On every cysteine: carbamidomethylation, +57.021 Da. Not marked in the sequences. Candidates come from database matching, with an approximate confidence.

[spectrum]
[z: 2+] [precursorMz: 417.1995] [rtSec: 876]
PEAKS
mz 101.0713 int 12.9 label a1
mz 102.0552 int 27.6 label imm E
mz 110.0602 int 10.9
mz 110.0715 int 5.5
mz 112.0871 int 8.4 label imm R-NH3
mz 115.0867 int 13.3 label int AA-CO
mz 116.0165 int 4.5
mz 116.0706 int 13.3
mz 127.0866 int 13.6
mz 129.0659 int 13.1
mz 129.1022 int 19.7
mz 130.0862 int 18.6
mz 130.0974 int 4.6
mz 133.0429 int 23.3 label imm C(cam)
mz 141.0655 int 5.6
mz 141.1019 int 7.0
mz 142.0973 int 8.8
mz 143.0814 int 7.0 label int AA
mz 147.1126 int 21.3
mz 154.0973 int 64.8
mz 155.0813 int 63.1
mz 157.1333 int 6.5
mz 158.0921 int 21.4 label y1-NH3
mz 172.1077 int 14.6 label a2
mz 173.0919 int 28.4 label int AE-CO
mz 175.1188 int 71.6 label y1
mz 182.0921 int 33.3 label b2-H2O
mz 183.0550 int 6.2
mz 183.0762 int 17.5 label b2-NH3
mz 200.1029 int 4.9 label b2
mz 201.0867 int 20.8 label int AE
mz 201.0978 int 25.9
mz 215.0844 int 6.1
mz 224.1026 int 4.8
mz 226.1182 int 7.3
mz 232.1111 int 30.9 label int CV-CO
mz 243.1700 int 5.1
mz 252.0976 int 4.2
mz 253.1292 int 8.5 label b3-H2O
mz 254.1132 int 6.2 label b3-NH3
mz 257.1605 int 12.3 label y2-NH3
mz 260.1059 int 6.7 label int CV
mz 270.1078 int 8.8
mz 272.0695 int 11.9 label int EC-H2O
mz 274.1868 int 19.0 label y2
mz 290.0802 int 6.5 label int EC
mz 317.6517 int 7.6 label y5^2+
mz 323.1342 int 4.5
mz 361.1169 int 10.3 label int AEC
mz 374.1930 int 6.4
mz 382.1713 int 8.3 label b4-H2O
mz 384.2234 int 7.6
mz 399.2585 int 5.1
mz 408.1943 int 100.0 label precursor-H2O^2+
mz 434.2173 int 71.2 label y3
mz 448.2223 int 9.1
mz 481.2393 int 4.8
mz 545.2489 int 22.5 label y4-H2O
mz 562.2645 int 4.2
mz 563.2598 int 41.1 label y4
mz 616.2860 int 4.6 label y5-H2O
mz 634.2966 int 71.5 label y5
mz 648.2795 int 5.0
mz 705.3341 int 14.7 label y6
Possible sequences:
#1 QAAECVR, probability 0.99
Formula: C32H56N12O12S
Calculated monoisotopic mass: 832.3861 Da
Explained intensity: 66%
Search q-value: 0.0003
Protein match: T-complex protein 1 subunit delta (Bma-cct-4, A0A1I9G4C8)
Protein positions: 517-523
Neutral mass: 832.384 Da

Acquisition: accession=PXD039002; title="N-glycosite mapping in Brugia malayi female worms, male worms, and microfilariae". Sample: Brugia malayi. Recorded for this sample: material: microfilariae; time: microfilariae; treatment: PNGase F deglycosylation in 18O water; extract: total tryptic peptides (no enrichment). The digest was prepared with trypsin. The peptide ions were fragmented by HCD; the mass spectrometer was Q Exactive.